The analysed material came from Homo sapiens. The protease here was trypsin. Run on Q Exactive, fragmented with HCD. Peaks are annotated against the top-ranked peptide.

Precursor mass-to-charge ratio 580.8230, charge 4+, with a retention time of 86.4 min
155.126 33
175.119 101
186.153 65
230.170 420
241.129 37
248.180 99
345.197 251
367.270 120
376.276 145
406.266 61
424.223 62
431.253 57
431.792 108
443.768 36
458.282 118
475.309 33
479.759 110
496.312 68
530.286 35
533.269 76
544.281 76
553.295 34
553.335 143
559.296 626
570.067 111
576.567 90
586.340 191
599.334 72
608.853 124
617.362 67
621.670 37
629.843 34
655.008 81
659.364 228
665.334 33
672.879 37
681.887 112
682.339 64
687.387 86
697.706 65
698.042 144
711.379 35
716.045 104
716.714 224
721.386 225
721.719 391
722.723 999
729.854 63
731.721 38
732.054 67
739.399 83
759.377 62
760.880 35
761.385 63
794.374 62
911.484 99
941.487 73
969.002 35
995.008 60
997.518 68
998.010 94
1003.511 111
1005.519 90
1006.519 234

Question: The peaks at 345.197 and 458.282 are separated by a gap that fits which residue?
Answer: A residue mass of 113.084, that of leucine or isoleucine (L/I), matches the observed gap of 113.085.

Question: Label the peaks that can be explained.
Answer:
- 376.276: y1 +K[TMT6plex]
- 367.270: y2(2+) +K[TMT6plex]
- 431.792: y3(2+) +E
- 496.312: y4(2+) +E
- 553.335: y5(2+) +N
- 617.362: y6(2+) +Q
- 681.887: y7(2+) +E
- 739.399: y8(2+) +D
- 621.670: y11(3+) +QTR
- 659.364: y12(3+) +L
- 345.197: b1 +[TMT6plex]-D
- 458.282: b2 +L
- 586.340: b3 +Q
- 687.387: b4 +T
- 479.759: b6(2+) +RD
- 544.281: b7(2+) +E
- 665.334: b9(2+) +QN
- 729.854: b10(2+) +E
- 794.374: b11(2+) +E
- 608.853: y6-17(2+)
- 672.879: y7-18(2+)
- 941.487: b6-17
- 576.567: precursor-17(4+)
- 230.170: cleaved tag

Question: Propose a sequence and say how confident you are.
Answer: [TMT6plex]-DLQTRDEQNEEK[TMT6plex]K[TMT6plex]
Est. probability: 0.99

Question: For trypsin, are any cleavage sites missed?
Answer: The count is 2, after R5 and K12.